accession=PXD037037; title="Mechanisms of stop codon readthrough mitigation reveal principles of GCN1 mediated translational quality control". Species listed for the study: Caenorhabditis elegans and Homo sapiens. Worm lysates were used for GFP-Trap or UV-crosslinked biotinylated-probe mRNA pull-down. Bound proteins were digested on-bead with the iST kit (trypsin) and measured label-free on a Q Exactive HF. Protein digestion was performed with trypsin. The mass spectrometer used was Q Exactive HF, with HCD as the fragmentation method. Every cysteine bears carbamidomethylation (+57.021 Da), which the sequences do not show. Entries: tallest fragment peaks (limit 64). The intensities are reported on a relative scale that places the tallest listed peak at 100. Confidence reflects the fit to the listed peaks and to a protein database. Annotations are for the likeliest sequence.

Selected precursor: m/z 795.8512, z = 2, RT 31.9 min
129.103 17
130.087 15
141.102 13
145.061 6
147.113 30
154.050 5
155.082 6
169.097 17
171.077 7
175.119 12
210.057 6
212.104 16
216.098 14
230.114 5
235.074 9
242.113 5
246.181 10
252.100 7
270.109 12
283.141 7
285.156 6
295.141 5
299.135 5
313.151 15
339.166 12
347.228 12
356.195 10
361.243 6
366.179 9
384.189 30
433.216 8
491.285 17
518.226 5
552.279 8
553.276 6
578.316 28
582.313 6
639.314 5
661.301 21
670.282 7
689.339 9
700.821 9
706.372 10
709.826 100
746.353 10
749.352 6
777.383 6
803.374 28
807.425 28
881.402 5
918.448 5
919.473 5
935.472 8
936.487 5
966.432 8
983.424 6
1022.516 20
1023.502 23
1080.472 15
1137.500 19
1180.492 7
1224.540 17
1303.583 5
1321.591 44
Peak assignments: 175.12 = y1; 433.22 = y4; 689.34 = y8; 746.35 = y9; 803.37 = y10; 966.43 = y11; 1080.47 = y13; 1137.50 = y14; 1224.54 = y15; 1321.59 = y16; 661.30 = y16++; 709.83 = y17++; 270.11 = b3; 1303.58 = y16-H2O; 700.82 = y17-H2O++; 252.10 = b3-H2O; 145.06 = a2; 242.11 = a3; 212.10 = internal AAS-H2O; 216.10 = internal ASG; 230.11 = internal AAS; 299.14 = internal PSGG; 339.17 = internal GPPS
Peptide candidates:
  DGPPSGGGYGGGGAASGNR [secure, 99%]
Modified residues: none
Molecular formula: C63H95N23O26
Calculated mass: 1589.6819 Da
Intensity explained: 46%
Bonds covered: 11 of 18
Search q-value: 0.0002
Protein match: RNA-binding protein FUS (fust-1, Q18265)
Protein positions: 171-189
Species: Caenorhabditis elegans
Measured neutral mass: 1589.688 Da
Stretches of unproven order: D1-G2, G12-A15, S16-N18